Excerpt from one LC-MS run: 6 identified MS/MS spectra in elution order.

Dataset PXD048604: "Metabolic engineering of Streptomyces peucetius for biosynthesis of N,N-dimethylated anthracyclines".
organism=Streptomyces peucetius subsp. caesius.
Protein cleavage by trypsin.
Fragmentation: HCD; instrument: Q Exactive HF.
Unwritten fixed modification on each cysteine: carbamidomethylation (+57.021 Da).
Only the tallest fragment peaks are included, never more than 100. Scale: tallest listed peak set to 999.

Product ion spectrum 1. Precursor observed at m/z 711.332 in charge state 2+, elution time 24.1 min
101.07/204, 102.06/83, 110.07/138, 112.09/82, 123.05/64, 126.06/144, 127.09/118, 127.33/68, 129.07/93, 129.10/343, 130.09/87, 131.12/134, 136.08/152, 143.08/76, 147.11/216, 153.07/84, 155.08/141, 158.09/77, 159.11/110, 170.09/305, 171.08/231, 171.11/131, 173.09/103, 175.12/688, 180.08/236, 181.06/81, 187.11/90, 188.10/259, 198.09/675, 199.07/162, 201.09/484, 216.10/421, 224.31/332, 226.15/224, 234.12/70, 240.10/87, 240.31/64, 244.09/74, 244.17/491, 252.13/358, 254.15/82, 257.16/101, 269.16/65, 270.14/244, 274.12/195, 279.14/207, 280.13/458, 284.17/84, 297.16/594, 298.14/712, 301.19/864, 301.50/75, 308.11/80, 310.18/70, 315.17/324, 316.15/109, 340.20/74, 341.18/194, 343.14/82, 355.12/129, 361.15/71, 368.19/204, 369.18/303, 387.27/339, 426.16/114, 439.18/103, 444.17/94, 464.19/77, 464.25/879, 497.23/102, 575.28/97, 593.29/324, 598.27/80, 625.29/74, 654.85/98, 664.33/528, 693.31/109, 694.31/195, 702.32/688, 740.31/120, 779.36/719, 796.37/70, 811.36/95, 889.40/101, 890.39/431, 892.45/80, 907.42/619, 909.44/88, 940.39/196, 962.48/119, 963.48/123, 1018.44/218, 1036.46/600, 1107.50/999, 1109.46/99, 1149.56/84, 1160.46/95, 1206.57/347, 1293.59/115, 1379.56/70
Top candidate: QSVAEQDAEYGPK (prob. 99%)
PTMs: none; Elemental formula: C60H92N16O24
Marked peaks: 147.11 is y1 | 244.17 is y2 | 301.19 is y3 | 464.25 is y4 | 593.29 is y5 | 664.33 is y6 | 779.36 is y7 | 907.42 is y8 | 1036.46 is y9 | 1107.50 is y10 | 1206.57 is y11 | 1293.59 is y12 | 216.10 is b2 | 315.17 is b3 | 129.10 is y1-H2O | 130.09 is y1-NH3 | 226.15 is y2-H2O | 575.28 is y5-H2O | 889.40 is y8-H2O | 890.39 is y8-NH3 | 1018.44 is y9-H2O | 198.09 is b2-H2O | 199.07 is b2-NH3 | 297.16 is b3-H2O | 298.14 is b3-NH3 | 368.19 is b4-H2O | 369.18 is b4-NH3 | 497.23 is b5-H2O | 625.29 is b6-H2O | 811.36 is b8-H2O | 101.07 is a1 | 188.10 is a2 | 702.32 is p-H2O²⁺ | 127.09 is internal GP-CO | 155.08 is internal GP | 159.11 is internal SV-CO | 171.11 is internal VA | 173.09 is internal AE-CO | 187.11 is internal SV | 201.09 is internal AE | 244.09 is internal QD | 444.17 is internal AEQD | 102.06 is E immonium | 136.08 is Y immonium

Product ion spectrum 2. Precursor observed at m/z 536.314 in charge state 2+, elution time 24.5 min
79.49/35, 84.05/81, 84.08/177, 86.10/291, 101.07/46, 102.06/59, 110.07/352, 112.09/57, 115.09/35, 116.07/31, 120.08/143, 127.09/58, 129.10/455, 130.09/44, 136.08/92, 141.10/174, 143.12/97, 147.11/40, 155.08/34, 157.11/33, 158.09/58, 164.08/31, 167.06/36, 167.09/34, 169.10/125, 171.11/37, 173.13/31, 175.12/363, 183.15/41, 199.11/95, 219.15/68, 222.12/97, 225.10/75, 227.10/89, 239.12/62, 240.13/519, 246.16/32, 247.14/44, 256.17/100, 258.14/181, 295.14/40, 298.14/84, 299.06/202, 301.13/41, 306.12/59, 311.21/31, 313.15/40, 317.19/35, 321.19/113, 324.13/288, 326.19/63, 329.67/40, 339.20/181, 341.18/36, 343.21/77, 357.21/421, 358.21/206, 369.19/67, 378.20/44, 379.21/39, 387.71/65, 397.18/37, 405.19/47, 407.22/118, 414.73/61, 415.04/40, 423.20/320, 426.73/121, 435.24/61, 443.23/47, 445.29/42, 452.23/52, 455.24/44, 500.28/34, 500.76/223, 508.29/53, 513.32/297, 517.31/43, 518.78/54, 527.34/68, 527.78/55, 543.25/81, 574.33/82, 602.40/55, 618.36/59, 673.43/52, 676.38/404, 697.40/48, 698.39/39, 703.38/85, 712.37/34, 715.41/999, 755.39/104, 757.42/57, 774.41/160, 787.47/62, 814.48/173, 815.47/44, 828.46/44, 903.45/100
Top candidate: EKVPTAALSR (prob. 99%)
PTMs: none; Elemental formula: C46H82N14O15
Marked peaks: 175.12 is y1 | 517.31 is y5 | 618.36 is y6 | 715.41 is y7 | 358.21 is y7²⁺ | 814.48 is y8 | 258.14 is b2 | 357.21 is b3 | 157.11 is y1-H2O | 158.09 is y1-NH3 | 500.28 is y5-NH3 | 697.40 is y7-H2O | 698.39 is y7-NH3 | 240.13 is b2-H2O | 339.20 is b3-H2O | 102.06 is a1 | 256.17 is internal AAL | 341.18 is internal PTAA | 84.05 is E-H2O immonium | 84.08 is K-NH3 immonium | 86.10 is L/I immonium | 112.09 is R-NH3 immonium
Apparently also in the isolation window: ASTHYGLPAR, charge 2, m/z 536.78; its peaks: 246.16 is y2 | 343.21 is y3 | 397.18 is b4 | 513.32 is y5 | 676.38 is y6

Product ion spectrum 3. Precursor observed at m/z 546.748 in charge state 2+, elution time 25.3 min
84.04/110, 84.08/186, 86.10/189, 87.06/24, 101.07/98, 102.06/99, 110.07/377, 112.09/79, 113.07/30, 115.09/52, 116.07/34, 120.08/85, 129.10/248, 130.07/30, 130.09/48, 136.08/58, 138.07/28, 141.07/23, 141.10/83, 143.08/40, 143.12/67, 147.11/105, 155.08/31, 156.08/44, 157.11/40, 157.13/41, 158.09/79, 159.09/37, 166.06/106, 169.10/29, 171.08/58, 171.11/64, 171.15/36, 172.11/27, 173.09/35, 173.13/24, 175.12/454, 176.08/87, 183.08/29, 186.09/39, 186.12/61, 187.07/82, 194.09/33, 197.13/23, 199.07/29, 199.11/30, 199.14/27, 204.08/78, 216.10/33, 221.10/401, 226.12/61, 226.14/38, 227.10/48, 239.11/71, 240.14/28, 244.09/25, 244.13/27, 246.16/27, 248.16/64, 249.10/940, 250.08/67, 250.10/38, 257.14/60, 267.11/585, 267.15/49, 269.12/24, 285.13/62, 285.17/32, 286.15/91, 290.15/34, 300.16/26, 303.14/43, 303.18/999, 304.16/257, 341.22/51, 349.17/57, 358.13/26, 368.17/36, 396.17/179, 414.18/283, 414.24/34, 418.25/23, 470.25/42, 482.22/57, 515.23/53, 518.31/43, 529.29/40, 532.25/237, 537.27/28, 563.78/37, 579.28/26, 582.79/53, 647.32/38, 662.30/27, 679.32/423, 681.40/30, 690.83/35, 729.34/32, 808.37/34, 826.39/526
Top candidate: EHFFGGDQR (prob. 99%)
PTMs: none; Elemental formula: C48H65N15O15
Marked peaks: 175.12 is y1 | 303.18 is y2 | 532.25 is y5 | 679.32 is y6 | 826.39 is y7 | 482.22 is y8²⁺ | 267.11 is b2 | 414.18 is b3 | 157.11 is y1-H2O | 158.09 is y1-NH3 | 285.17 is y2-H2O | 286.15 is y2-NH3 | 808.37 is y7-H2O | 249.10 is b2-H2O | 396.17 is b3-H2O | 102.06 is a1 | 239.11 is a2 | 216.10 is internal DQ-CO | 244.09 is internal DQ | 257.14 is internal HF-CO | 285.13 is internal HF | 358.13 is internal GGDQ | 84.04 is E-H2O immonium | 101.07 is Q immonium | 110.07 is H immonium | 112.09 is R-NH3 immonium | 120.08 is F immonium

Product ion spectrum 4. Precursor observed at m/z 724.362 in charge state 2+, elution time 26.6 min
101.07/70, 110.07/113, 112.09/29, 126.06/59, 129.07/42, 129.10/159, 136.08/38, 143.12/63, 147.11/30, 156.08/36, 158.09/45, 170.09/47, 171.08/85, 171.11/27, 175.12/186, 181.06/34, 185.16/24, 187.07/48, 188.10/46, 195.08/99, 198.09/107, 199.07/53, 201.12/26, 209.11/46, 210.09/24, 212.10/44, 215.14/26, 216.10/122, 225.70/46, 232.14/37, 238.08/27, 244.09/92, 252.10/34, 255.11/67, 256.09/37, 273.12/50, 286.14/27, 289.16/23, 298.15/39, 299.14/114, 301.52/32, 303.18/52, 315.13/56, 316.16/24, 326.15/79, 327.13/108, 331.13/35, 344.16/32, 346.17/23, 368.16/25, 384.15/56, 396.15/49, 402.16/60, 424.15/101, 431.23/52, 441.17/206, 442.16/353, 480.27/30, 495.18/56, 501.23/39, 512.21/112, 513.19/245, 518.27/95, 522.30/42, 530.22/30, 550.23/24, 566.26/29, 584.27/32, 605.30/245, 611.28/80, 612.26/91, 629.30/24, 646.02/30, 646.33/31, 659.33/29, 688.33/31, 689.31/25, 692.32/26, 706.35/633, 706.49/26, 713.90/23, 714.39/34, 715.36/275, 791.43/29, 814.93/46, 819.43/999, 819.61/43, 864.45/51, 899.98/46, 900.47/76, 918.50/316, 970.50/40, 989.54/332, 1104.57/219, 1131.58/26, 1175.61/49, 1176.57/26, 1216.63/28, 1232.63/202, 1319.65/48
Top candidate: QSGADAVITSSGAAGR (prob. 99%)
PTMs: none; Elemental formula: C57H98N20O24
Marked peaks: 175.12 is y1 | 232.14 is y2 | 303.18 is y3 | 431.23 is y5 | 518.27 is y6 | 605.30 is y7 | 706.35 is y8 | 819.43 is y9 | 918.50 is y10 | 989.54 is y11 | 1104.57 is y12 | 1175.61 is y13 | 1232.63 is y14 | 1319.65 is y15 | 216.10 is b2 | 273.12 is b3 | 344.16 is b4 | 530.22 is b6 | 629.30 is b7 | 158.09 is y1-NH3 | 501.23 is y6-NH3 | 688.33 is y8-H2O | 689.31 is y8-NH3 | 900.47 is y10-H2O | 198.09 is b2-H2O | 199.07 is b2-NH3 | 255.11 is b3-H2O | 256.09 is b3-NH3 | 326.15 is b4-H2O | 327.13 is b4-NH3 | 441.17 is b5-H2O | 442.16 is b5-NH3 | 512.21 is b6-H2O | 513.19 is b6-NH3 | 611.28 is b7-H2O | 612.26 is b7-NH3 | 101.07 is a1 | 188.10 is a2 | 316.16 is a4 | 715.36 is p-H2O²⁺ | 129.07 is internal GA | 143.12 is internal AV-CO | 171.11 is internal AV | 187.07 is internal AD | 215.14 is internal IT | 244.09 is internal GAD | 286.14 is internal DAV | 315.13 is internal GADA | 331.13 is internal SGAD | 112.09 is R-NH3 immonium

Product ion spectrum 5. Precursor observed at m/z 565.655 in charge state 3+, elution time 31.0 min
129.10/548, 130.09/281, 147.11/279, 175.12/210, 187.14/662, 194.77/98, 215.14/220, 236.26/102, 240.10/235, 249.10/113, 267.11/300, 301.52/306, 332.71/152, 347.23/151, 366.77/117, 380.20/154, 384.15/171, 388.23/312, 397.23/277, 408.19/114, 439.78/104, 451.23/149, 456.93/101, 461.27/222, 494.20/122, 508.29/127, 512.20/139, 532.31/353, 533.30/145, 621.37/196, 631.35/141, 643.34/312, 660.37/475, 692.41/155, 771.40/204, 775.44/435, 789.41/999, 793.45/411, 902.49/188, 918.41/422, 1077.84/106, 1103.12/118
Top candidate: KIHEIATIEQANSIK (prob. 99%)
PTMs: none; Elemental formula: C74H127N21O24
Marked peaks: 147.11 is y1 | 347.23 is y3 | 461.27 is y4 | 532.31 is y5 | 660.37 is y6 | 789.41 is y7 | 902.49 is y8 | 508.29 is b4 | 621.37 is b5 | 692.41 is b6 | 793.45 is b7 | 397.23 is b7²⁺ | 129.10 is y1-H2O | 130.09 is y1-NH3 | 643.34 is y6-NH3 | 771.40 is y7-H2O | 775.44 is b7-H2O | 388.23 is b7-H2O²⁺ | 187.14 is internal TI-CO | 215.14 is internal TI | 249.10 is internal HE-H2O | 267.11 is internal HE | 451.23 is internal HEIA

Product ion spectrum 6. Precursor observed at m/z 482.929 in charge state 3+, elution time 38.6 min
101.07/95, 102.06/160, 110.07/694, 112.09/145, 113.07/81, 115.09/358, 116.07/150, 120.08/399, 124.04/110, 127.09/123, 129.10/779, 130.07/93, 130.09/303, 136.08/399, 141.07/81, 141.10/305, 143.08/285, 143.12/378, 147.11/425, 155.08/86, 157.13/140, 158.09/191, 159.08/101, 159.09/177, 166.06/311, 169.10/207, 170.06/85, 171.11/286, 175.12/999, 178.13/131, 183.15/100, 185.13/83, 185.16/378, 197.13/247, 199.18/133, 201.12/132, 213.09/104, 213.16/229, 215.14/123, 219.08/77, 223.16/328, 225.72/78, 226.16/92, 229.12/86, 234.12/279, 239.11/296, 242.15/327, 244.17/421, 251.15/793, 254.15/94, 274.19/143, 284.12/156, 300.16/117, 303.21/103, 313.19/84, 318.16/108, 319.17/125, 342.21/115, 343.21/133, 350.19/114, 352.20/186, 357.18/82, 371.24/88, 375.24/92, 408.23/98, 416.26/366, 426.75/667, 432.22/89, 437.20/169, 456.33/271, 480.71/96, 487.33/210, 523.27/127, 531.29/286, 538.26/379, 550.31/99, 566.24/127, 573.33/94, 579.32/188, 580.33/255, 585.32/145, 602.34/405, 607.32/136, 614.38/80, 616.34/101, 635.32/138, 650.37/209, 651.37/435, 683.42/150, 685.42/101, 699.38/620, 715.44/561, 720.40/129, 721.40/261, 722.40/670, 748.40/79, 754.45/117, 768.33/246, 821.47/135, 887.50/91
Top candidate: THLGEPLPADLGAR (prob. 99%)
PTMs: none; Elemental formula: C63H103N19O20
Marked peaks: 175.12 is y1 | 416.26 is y4 | 531.29 is y5 | 699.38 is y7 | 350.19 is y7²⁺ | 239.11 is b2 | 352.20 is b3 | 538.26 is b5 | 635.32 is b6 | 748.40 is b7 | 158.09 is y1-NH3 | 607.32 is a6 | 720.40 is a7 | 102.06 is E immonium | 110.07 is H immonium | 112.09 is R-NH3 immonium
Apparently also in the isolation window: AAVAAFIGSR, charge 2, m/z 481.78; its peaks: 143.08 is b2 | 242.15 is b3 | 313.19 is b4 | 319.17 is y3 | 579.32 is y5 | 650.37 is y6 | 721.40 is y7